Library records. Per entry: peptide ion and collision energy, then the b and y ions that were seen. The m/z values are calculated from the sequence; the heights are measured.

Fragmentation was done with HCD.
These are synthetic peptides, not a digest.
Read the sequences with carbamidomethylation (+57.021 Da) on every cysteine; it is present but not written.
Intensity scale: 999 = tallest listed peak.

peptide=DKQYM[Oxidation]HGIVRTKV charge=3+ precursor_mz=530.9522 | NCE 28
{118.086, 51} = y1
{244.129, 250} = b2
{372.188, 128} = b3
{386.756, 125} = y7^2
{410.176, 183} = b6^2
{438.687, 195} = b7^2
{455.285, 219} = y8^2
{495.229, 143} = b8^2
{503.330, 60} = y4
{528.803, 122} = y9^2
{535.251, 30} = b4
{602.398, 236} = y5
{610.334, 547} = y10^2
{674.364, 999} = y11^2
{682.286, 37} = b5
{715.482, 130} = y6
{737.385, 179} = b12^2
{738.411, 35} = y12^2
{772.504, 298} = y7
{909.563, 43} = y8

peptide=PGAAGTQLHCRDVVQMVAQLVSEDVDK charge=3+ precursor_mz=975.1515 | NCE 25
{147.113, 301} = y1
{226.119, 235} = b3
{262.140, 244} = y2
{297.156, 147} = b4
{361.208, 159} = y3
{476.235, 92} = y4
{575.283, 88} = b11^2
{583.283, 120} = b7
{605.278, 104} = y5
{632.796, 223} = b12^2
{667.337, 95} = y12^2
{682.330, 362} = b13^2
{692.310, 464} = y6
{696.367, 146} = b8
{731.865, 630} = b14^2
{791.378, 422} = y7
{795.894, 897} = b15^2
{833.426, 180} = b9
{861.414, 949} = b16^2
{904.462, 347} = y8
{910.948, 999} = b17^2
{946.467, 742} = b18^2
{965.999, 732} = y17^2
{1010.496, 430} = b19^2
{1032.521, 321} = y9
{1046.014, 225} = y18^2
{1067.038, 390} = b20^2
{1103.558, 612} = y10
{1114.544, 335} = y19^2
{1116.572, 410} = b21^2
{1171.086, 134} = y20^2
{1202.626, 414} = y11
{1235.115, 141} = y21^2
{1282.123, 117} = b24^2
{1285.639, 153} = y22^2
{1314.149, 176} = y23^2
{1331.657, 408} = b25^2
{1333.667, 280} = y12
{1363.654, 89} = b13
{1389.171, 216} = b26^2
{1461.725, 201} = y13
{1462.722, 162} = b14
{1560.794, 102} = y14

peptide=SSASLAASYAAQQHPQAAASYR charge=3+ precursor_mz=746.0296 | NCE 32
{175.071, 90} = b2
{175.119, 124} = y1
{246.108, 90} = b3
{333.140, 135} = b4
{338.182, 30} = y2
{425.214, 81} = y3
{432.222, 21} = y8^2
{496.251, 74} = y4
{500.752, 73} = y9^2
{517.262, 61} = b6
{567.289, 77} = y5
{628.810, 26} = y11^2
{638.326, 54} = y6
{664.329, 175} = y12^2
{699.847, 267} = y13^2
{766.384, 41} = y7
{781.379, 157} = y14^2
{824.895, 346} = y15^2
{860.414, 394} = y16^2
{863.437, 999} = y8
{895.932, 365} = y17^2
{952.474, 79} = y18^2
{995.990, 37} = y19^2
{1000.496, 272} = y9
{1128.554, 116} = y10
{1256.613, 77} = y11
{1327.650, 71} = y12
{1398.687, 24} = y13

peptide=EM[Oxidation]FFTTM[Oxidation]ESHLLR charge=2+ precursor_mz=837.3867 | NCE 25
{175.119, 373} = y1
{277.085, 689} = b2
{288.203, 360} = y2
{401.287, 290} = y3
{424.154, 463} = b3
{451.232, 12} = y7^2
{501.755, 28} = y8^2
{538.346, 310} = y4
{552.279, 177} = y9^2
{571.222, 159} = b4
{625.378, 280} = y5
{625.814, 295} = y10^2
{637.247, 15} = b10^2
{672.270, 81} = b5
{699.348, 776} = y11^2
{754.421, 316} = y6
{772.865, 190} = y12^2
{901.456, 296} = y7
{920.353, 22} = b7
{1002.504, 639} = y8
{1049.396, 19} = b8
{1103.551, 999} = y9
{1136.427, 14} = b9
{1250.620, 468} = y10
{1273.486, 58} = b10
{1386.570, 75} = b11
{1397.688, 473} = y11
{1499.655, 98} = b12

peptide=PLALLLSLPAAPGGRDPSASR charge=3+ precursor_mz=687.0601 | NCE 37
{175.119, 178} = y1
{211.144, 433} = b2
{282.181, 647} = b3
{395.265, 303} = b4
{500.252, 120} = y10^2
{508.349, 102} = b5
{517.273, 999} = y5
{619.815, 401} = y13^2
{676.357, 102} = y14^2
{719.873, 393} = y15^2
{776.416, 403} = y16^2
{832.958, 292} = y17^2
{889.500, 137} = y18^2
{925.018, 178} = y19^2
{981.560, 27} = y20^2
{999.497, 45} = y10
{1238.624, 46} = y13

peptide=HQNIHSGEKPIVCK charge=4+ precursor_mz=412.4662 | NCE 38
{147.113, 232} = y1
{266.125, 316} = b2
{307.143, 999} = y2
{308.678, 116} = y5^2
{315.659, 216} = b5^2
{359.175, 125} = b6^2
{376.856, 41} = b10^3
{380.168, 362} = b3
{387.686, 88} = b7^2
{406.212, 489} = y3
{414.551, 9} = b11^3
{452.207, 144} = b8^2
{465.758, 7} = y8^2
{493.252, 520} = b4
{509.273, 30} = y9^2
{516.255, 75} = b9^2
{519.296, 213} = y4
{564.781, 10} = b10^2
{577.803, 22} = y10^2
{616.349, 223} = y5
{630.311, 74} = b5
{717.343, 14} = b6
{744.444, 16} = y6
{774.364, 18} = b7
{903.407, 42} = b8
{1017.540, 9} = y9

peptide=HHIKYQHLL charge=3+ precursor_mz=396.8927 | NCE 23
{132.102, 219} = y1
{245.186, 142} = y2
{275.125, 231} = b2
{340.187, 100} = b5^2
{388.209, 151} = b3
{404.217, 147} = b6^2
{472.746, 999} = b7^2
{526.306, 266} = y8^2
{529.288, 482} = b8^2

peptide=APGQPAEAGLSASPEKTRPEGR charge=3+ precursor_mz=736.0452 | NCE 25
{169.097, 47} = b2
{175.119, 7} = y1
{226.119, 20} = b3
{232.140, 36} = y2
{354.177, 405} = b4
{522.267, 9} = b6
{614.326, 11} = y11^2
{614.337, 11} = y5
{651.310, 15} = b7
{657.842, 27} = y12^2
{714.384, 18} = y13^2
{722.347, 18} = b8
{742.894, 70} = y14^2
{778.413, 98} = y15^2
{842.934, 40} = y16^2
{878.453, 41} = y17^2
{926.979, 999} = y18^2
{987.998, 39} = b20^2
{991.008, 9} = y19^2
{1019.519, 110} = y20^2

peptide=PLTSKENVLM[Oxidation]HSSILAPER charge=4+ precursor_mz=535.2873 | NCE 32
{175.119, 283} = y1
{201.111, 147} = y3^2
{211.144, 308} = b2
{236.629, 45} = y4^2
{304.162, 66} = y2
{312.192, 102} = b3
{385.706, 26} = b7^2
{399.224, 40} = b4
{401.214, 849} = y3
{422.889, 92} = b11^3
{435.240, 31} = b8^2
{451.899, 116} = b12^3
{472.251, 840} = y4
{480.910, 74} = b13^3
{505.275, 92} = y9^2
{565.300, 29} = b10^2
{578.793, 41} = y10^2
{580.642, 34} = y15^3
{585.336, 999} = y5
{609.652, 49} = y16^3
{633.829, 58} = b11^2
{635.335, 68} = y11^2
{643.335, 187} = y17^3
{677.345, 45} = b12^2
{681.030, 85} = y18^3
{684.869, 54} = y12^2
{698.420, 288} = y6
{720.861, 178} = b13^2
{741.890, 108} = y13^2
{770.404, 36} = b7
{777.403, 120} = b14^2
{785.452, 607} = y7
{806.412, 88} = y14^2
{833.945, 33} = b15^2
{869.464, 42} = b16^2
{869.473, 42} = b8
{870.459, 32} = y15^2
{872.484, 314} = y8
{913.975, 49} = y16^2
{1009.543, 109} = y9
{1129.592, 53} = b10

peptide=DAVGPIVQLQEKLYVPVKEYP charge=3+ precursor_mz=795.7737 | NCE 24
{116.071, 184} = y1
{187.071, 286} = b2
{286.140, 263} = b3
{343.161, 211} = b4
{366.700, 59} = y6^2
{416.234, 36} = y7^2
{696.398, 31} = b13^2
{732.393, 308} = y6
{777.930, 67} = b14^2
{827.464, 36} = b15^2
{831.461, 99} = y7
{867.477, 88} = y14^2
{917.011, 150} = y15^2
{994.524, 67} = y8
{1022.080, 504} = y17^2
{1050.591, 999} = y18^2
{1054.094, 70} = b19^2
{1100.125, 137} = y19^2
{1135.625, 112} = b20^2
{1135.643, 112} = y20^2

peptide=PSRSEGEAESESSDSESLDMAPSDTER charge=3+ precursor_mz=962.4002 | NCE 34
{175.119, 152} = y1
{185.092, 31} = b2
{304.162, 27} = y2
{341.193, 47} = b3
{352.664, 82} = y6^2
{388.183, 18} = y7^2
{405.209, 289} = y3
{428.225, 19} = b4
{472.209, 60} = b9^2
{515.725, 40} = b10^2
{520.236, 43} = y4
{557.268, 86} = b5
{580.247, 43} = b11^2
{607.268, 91} = y5
{614.289, 29} = b6
{623.763, 25} = b12^2
{704.321, 999} = y6
{724.792, 107} = b14^2
{743.332, 191} = b7
{768.308, 43} = b15^2
{775.358, 442} = y7
{814.369, 141} = b8
{876.346, 32} = b17^2
{906.399, 453} = y8
{943.412, 291} = b9
{990.401, 68} = b19^2
{1021.425, 493} = y9
{1030.444, 108} = b10
{1134.510, 170} = y10
{1159.486, 204} = b11
{1221.542, 230} = y11
{1246.518, 68} = b12
{1333.550, 65} = b13
{1350.584, 51} = y12
{1437.616, 66} = y13
{1448.577, 117} = b14
{1552.643, 27} = y14
{1664.652, 28} = b16

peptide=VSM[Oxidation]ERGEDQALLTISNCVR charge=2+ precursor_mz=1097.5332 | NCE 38
{175.119, 458} = y1
{434.218, 100} = y3
{635.293, 234} = y5
{748.377, 184} = y6
{849.425, 425} = y7
{866.444, 266} = y15^2
{930.965, 129} = y16^2
{962.509, 338} = y8
{1075.593, 231} = y9
{1146.630, 237} = y10
{1232.558, 83} = b11
{1274.688, 999} = y11
{1389.715, 270} = y12
{1518.758, 98} = y13
{1575.780, 271} = y14

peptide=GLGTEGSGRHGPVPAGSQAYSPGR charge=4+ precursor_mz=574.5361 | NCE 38
{165.100, 82} = y3^2
{171.113, 171} = b2
{175.119, 204} = y1
{208.616, 47} = y4^2
{228.134, 44} = b3
{232.140, 84} = y2
{329.193, 655} = y3
{416.225, 759} = y4
{505.244, 81} = b11^2
{553.771, 51} = b12^2
{565.289, 56} = y17^3
{579.289, 999} = y5
{594.299, 114} = y18^3
{595.302, 84} = y12^2
{603.305, 473} = b13^2
{650.326, 743} = y6
{651.831, 49} = b14^2
{659.299, 41} = b8
{687.350, 117} = b15^2
{715.860, 199} = b16^2
{759.376, 184} = b17^2
{778.384, 45} = y7
{815.401, 77} = b9
{823.406, 229} = b18^2
{858.924, 80} = b19^2
{952.460, 94} = b10
{1009.481, 57} = b11
{1205.602, 182} = b13